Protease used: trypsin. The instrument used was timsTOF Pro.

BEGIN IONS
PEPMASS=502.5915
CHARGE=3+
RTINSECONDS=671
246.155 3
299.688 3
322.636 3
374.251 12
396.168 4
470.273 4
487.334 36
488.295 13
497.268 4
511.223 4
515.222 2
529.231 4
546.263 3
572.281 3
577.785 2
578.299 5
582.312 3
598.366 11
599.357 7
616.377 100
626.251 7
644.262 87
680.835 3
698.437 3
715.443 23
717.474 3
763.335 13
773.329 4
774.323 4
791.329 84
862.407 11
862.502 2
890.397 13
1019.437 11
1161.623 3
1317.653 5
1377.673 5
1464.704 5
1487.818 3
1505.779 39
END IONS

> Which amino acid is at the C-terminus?
K, that is, lysine.

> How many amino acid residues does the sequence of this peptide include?
The peptide has 12 residues.

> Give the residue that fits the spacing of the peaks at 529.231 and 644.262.
Observed difference: 115.031. Matching residue: aspartate (D). Residue mass: 115.027.

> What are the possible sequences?
ERNEDFVEIARK, 0.99

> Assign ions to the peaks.
y5-H2O++ = 299.688, b5++ = 322.636, y3+ = 374.251, b6++ = 396.168, int. EIAR = 470.273, y4+ = 487.334, b4-H2O+ = 511.223, int. RNED = 515.222, b4+ = 529.231, y5-H2O+ = 598.366, y5+ = 616.377, b5-H2O+ = 626.251, b5+ = 644.262, y6+ = 715.443, a6+ = 763.335, b6+ = 791.329, a7+ = 862.407, y7+ = 862.502, b7+ = 890.397, b8+ = 1019.437

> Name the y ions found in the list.
y3, y4, y5, y6 and y7.

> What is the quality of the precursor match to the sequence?
The error is -7.1 ppm relative to the theoretical m/z of 502.5951.

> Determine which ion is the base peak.
m/z 616.377: y5+, the last 5 residues (EIARK), charge 1+.